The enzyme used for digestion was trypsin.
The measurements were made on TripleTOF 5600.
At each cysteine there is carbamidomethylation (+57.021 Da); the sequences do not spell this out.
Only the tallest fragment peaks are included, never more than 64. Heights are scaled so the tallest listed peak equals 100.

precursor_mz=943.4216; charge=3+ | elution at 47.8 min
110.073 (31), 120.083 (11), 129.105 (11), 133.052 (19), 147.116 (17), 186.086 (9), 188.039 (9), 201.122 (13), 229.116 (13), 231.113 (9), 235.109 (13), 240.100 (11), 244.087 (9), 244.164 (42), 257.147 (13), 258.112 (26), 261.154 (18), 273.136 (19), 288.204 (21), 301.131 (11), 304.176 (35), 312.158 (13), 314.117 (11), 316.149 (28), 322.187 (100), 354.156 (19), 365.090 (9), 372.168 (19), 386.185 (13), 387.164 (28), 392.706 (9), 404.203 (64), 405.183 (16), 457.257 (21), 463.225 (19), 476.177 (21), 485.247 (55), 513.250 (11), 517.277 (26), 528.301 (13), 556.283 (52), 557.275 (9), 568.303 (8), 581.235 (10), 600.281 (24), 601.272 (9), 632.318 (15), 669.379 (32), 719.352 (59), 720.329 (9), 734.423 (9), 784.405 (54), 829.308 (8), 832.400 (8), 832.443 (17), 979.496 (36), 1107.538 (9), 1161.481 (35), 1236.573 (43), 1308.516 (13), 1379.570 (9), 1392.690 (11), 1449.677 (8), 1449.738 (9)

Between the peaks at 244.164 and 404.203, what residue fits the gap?
Spacing 160.039 -> cysteine (C) with carbamidomethylation, residue mass 160.031.

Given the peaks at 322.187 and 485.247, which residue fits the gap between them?
The peaks are 163.060 apart, matching tyrosine (Y) with residue mass 163.063.

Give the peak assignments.
244.164 is y2 +PK, 404.203 is y3 +C, 517.277 is y4 +I, 632.318 is y5 +D, 719.352 is y6 +S, 979.496 is y8 +FI, 1107.538 is y9 +Q, 1236.573 is y10 +E, 1392.690 is y12 +GV, 1449.677 is y13 +G, 322.187 is b3 +AIH, 485.247 is b4 +Y, 556.283 is b5 +A, 669.379 is b6 +L, 784.405 is b7 +D, 392.706 is b7(2+), 1161.481 is b10 +CCG, 581.235 is b10(2+), 1308.516 is b11 +M[+15.9949], 1379.570 is b12 +A, 386.185 is y3-18, 387.164 is y3-17, 304.176 is b3-18, 457.257 is a4, 186.086 is int. AGG, 201.122 is int. IS, 229.116 is int. LD, 235.109 is int. YA, 273.136 is int. HY-28, 301.131 is int. HY, 316.149 is int. ISD, 372.168 is int. HYA, 476.177 is int. SDIC, 110.073 is immonium H, 120.083 is immonium F

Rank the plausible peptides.
1. AIHYALDCCGM[+15.9949]AGGVEQFISDICPK (near certain, 99%)

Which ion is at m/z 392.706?
Assignment for m/z 392.706: b7(2+), i.e. the first 7 residues (AIHYALD), charge 2+.

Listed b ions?
b3, b4, b5, b6, b7, b10, b11 and b12.